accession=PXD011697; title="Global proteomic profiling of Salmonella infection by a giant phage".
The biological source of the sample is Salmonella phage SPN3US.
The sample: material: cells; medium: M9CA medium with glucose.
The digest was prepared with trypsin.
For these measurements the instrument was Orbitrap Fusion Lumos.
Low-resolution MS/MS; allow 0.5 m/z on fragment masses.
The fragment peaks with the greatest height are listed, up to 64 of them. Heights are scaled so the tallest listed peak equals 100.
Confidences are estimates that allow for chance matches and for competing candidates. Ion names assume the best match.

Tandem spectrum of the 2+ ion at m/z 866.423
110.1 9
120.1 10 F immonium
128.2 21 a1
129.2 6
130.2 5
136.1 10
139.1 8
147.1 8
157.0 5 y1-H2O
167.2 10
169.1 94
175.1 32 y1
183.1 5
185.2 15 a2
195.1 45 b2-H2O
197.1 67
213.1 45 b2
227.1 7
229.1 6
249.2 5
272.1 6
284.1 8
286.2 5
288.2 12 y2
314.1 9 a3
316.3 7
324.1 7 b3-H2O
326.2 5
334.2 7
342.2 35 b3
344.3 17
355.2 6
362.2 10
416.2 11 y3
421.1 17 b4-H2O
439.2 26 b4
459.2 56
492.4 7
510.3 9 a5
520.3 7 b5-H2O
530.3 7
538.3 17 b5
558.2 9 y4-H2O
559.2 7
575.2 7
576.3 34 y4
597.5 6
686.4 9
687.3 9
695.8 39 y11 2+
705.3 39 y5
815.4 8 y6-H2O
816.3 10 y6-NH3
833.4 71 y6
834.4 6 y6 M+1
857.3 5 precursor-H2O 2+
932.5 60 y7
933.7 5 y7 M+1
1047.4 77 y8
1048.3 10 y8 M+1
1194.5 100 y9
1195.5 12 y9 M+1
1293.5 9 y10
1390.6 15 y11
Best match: (+42.01)-LGEPVFDVQEC(+57.02)QIR (80%); else other (20%)
Measured neutral mass: 1730.831 Da